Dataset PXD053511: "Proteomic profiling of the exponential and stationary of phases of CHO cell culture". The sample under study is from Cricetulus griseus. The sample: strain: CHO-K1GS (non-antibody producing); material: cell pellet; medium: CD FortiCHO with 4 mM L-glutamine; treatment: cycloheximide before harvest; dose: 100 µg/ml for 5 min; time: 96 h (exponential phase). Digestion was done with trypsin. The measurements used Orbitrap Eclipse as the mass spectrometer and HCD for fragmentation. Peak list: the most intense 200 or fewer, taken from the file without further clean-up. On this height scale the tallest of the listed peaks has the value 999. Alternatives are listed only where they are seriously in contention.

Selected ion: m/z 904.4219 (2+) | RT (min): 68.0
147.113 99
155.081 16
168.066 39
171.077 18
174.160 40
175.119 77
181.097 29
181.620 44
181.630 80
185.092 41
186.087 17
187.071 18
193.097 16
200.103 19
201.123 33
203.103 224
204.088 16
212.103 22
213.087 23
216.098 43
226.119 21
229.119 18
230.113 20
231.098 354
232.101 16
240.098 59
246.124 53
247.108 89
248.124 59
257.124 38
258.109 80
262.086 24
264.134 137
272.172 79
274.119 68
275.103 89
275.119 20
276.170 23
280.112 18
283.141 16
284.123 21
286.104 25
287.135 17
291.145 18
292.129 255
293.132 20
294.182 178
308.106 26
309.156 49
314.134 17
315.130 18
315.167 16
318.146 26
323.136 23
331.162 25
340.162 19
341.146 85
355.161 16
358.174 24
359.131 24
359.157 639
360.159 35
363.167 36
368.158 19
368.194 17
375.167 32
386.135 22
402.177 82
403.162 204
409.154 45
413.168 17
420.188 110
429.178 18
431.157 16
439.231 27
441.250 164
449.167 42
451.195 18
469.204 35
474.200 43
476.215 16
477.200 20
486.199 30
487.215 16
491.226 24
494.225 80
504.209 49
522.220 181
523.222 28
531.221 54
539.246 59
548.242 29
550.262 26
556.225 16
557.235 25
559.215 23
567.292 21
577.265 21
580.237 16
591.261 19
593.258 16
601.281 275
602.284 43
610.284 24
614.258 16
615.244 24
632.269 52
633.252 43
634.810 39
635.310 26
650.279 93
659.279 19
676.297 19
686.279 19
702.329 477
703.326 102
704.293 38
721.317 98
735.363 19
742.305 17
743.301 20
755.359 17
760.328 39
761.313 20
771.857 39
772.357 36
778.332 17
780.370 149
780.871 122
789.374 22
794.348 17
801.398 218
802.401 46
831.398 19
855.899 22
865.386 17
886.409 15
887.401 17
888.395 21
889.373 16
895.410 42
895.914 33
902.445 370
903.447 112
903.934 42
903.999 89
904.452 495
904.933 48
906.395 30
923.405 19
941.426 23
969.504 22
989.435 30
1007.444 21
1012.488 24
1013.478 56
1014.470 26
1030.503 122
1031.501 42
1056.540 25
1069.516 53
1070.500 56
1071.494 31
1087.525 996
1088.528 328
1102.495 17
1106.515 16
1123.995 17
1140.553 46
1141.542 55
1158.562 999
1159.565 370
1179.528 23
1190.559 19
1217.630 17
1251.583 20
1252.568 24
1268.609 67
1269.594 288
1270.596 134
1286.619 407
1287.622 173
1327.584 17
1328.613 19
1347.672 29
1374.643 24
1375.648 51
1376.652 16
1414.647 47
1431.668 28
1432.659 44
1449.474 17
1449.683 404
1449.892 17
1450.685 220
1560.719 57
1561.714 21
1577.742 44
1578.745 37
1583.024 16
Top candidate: TEQYQAGQTVTC[+57.0215]FFK 99%
Modifications: carbamidomethylation on C12; Mass error: +2.5 ppm; Matched intensity: 74%; Bond coverage: 13 of 14; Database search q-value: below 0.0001; Observed mass: 1806.829 Da; Residues whose order the peaks leave open: T1-E2
Peak identities: 147.113 [y1+]; 186.087 [int(GQ)]; 200.103 [int(QA)]; 201.123 [int(TV)]; 203.103 [a2+]; 212.103 [int(QT-H2O)]; 213.087 [b2-H2O+]; 230.113 [int(QT)]; 231.098 [b2+]; 232.101 [b2+ isotope]; 240.098 [int(EQ-H2O)]; 257.124 [int(QAG)]; 258.109 [int(EQ)]; 262.086 [int(TC[+57.0215])]; 264.134 [int(QY-CO)]; 276.170 [y2-H2O+]; 280.112 [int(C[+57.0215]F-CO)]; 287.135 [int(GQT)]; 292.129 [int(QY)]; 293.132 [int(QY) isotope]; 294.182 [y2+]; 308.106 [int(C[+57.0215]F)]; 331.162 [a3+]; 341.146 [b3-H2O+]; 358.174 [int(AGQT)]; 359.157 [b3+]; 360.159 [b3+ isotope]; 363.167 [int(YQA)]; 409.154 [int(TC[+57.0215]F)]; 420.188 [int(QYQ)]; 441.250 [y3+]; 491.226 [int(QYQA)]; 494.225 [a4+]; 504.209 [b4-H2O+]; 522.220 [b4+]; 523.222 [b4+ isotope]; 556.225 [int(TC[+57.0215]FF)]; 601.281 [y4+]; 602.284 [y4+ isotope]; 632.269 [b5-H2O+]; 633.252 [b5-NH3+]; 634.810 [y11-H2O++]; 635.310 [y11-H2O++ isotope]; 650.279 [b5+]; 702.329 [y5+]; 703.326 [y5+ isotope]; 704.293 [b6-NH3+]; 721.317 [b6+]; 760.328 [b7-H2O+]; 761.313 [b7-NH3+]; 778.332 [b7+]; 780.370 [y13-H2O++]; 780.871 [y13-H2O++ isotope]; 789.374 [y13++]; 801.398 [y6+]; 802.401 [y6+ isotope]; 889.373 [b8-NH3+]; 895.410 [precursor-H2O++]; 895.914 [precursor-H2O++ isotope]; 902.445 [y7+]; 903.447 [y7+ isotope]; 906.395 [b8+]; 989.435 [b9-H2O+]; 1007.444 [b9+]; 1012.488 [y8-H2O+]; 1013.478 [y8-NH3+]; 1030.503 [y8+]; 1031.501 [y8+ isotope]; 1069.516 [y9-H2O+]; 1070.500 [y9-NH3+]; 1087.525 [y9+]; 1088.528 [y9+ isotope]; 1106.515 [b10+]; 1140.553 [y10-H2O+]; 1141.542 [y10-NH3+]; 1158.562 [y10+]; 1159.565 [y10+ isotope]; 1268.609 [y11-H2O+]; 1269.594 [y11-NH3+]; 1270.596 [y11-NH3+ isotope]; 1286.619 [y11+]; 1287.622 [y11+ isotope]; 1431.668 [y12-H2O+]; 1432.659 [y12-NH3+]; 1449.683 [y12+]; 1450.685 [y12+ isotope]; 1560.719 [y13-NH3+]; 1561.714 [y13-NH3+ isotope]; 1577.742 [y13+]; 1578.745 [y13+ isotope]